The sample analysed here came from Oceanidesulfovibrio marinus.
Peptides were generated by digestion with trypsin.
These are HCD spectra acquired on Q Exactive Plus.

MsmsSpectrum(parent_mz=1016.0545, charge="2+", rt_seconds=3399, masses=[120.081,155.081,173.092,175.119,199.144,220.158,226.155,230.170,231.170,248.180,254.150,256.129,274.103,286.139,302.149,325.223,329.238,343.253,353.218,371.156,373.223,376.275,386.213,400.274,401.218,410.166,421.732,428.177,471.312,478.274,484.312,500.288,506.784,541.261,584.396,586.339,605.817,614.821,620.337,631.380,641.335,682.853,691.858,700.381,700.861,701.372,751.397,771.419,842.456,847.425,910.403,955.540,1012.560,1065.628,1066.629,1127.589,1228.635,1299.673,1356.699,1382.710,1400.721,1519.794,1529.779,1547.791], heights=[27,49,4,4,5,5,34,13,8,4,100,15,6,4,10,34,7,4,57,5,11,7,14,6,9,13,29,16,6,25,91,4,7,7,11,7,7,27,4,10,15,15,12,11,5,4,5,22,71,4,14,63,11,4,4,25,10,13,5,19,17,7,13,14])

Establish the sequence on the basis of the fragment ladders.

Precursor neutral mass is 2030.094 Da (m/z 1016.0545, charge state 2+).

y ladder as read from the C-terminus, with water plus a proton (19.018) as the base:
y2 231.170: +212.152 = perhaps L/I + V (order unknown)
y 484.312: +253.142 = perhaps P + R (order unknown)
y 631.380: +147.068 = F
Intact peptide (MH+) less the final y ion: 1399.72 = an unread stretch

b series from the N-terminal end, starting value H+ (1.007):
b1 329.238: +328.231 = V with the terminal +229.16
b2 400.274: +71.036 = A
b 586.339: +186.065 = perhaps W, or A + D, or E + G (order unknown)
b 700.381: +114.042 = N
b 771.419: +71.038 = A
b 842.456: +71.037 = A
b 955.540: +113.084 = L/I
b 1012.560: +57.020 = G
b 1127.589: +115.029 = D
b 1228.635: +101.046 = T
b 1299.673: +71.038 = A
b 1400.721: +101.048 = T
b 1547.791: +147.070 = F

These singly charged ions give only part of the sequence: (+229.16)-VA<gap 186.065>NAALGDTATF<gap 253.142><gap 212.152>. Mass does not tell L from I, so L stands for either.

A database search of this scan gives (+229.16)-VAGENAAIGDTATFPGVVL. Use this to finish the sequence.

The gap of 186.065 is GE, calculated 186.064.
The gap of 253.142 is PGV, calculated 253.143.
The gap of 212.152 is VL, calculated 212.152.
Its calculated mass is 2030.089 Da, and the precursor gives 2030.094.

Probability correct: 99%
Marked peaks:
231.17 y2 +VL
484.31 y5 +PGV
631.38 y6 +F
329.24 b1 +(+229.16)-V
400.27 b2 +A
586.34 b4 +GE
700.38 b5 +N
771.42 b6 +A
842.46 b7 +A
955.54 b8 +I
1012.56 b9 +G
1127.59 b10 +D
1228.64 b11 +T
1299.67 b12 +A
1400.72 b13 +T
1547.79 b14 +F
1382.71 b13-H2O
1529.78 b14-H2O
1519.79 a14
155.08 internal-PG
173.09 internal-TA
199.14 internal-VV
254.15 internal-PGV
274.10 internal-GDT
286.14 internal-IGD
302.15 internal-FPG
353.22 internal-PGVV
401.22 internal-FPGV
120.08 F immonium
230.17 cleaved tag